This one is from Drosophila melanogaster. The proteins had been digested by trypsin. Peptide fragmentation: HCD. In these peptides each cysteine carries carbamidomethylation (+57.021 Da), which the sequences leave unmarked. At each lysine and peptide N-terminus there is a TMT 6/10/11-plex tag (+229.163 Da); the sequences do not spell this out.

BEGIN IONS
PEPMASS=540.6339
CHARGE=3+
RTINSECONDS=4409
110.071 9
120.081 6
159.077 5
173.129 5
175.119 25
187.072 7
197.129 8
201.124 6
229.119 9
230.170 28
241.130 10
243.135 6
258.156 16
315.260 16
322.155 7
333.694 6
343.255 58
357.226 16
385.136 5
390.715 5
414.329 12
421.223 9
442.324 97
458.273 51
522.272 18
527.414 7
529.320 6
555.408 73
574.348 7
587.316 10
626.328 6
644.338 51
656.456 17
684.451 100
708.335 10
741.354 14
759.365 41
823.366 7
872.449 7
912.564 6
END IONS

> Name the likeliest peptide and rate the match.
LVLELDGETVM(ox)R
Probability: 99%

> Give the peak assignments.
159.077 = int GE-CO; 173.129 = int TV-CO; 175.119 = y_1; 187.072 = int GE; 201.124 = int TV; 229.119 = int LD; 230.170 = whole tag; 243.135 = int LE; 258.156 = y_2-CH4SO; 315.260 = a_1; 322.155 = y_2; 343.255 = b_1; 357.226 = y_3-CH4SO; 414.329 = a_2; 421.223 = y_3; 442.324 = b_2; 458.273 = y_4-CH4SO; 522.272 = y_4; 527.414 = a_3; 555.408 = b_3; 587.316 = y_5-CH4SO; 644.338 = y_6-CH4SO; 656.456 = a_4; 684.451 = b_4; 708.335 = y_6; 759.365 = y_7-CH4SO; 823.366 = y_7; 872.449 = y_8-CH4SO; 912.564 = b_6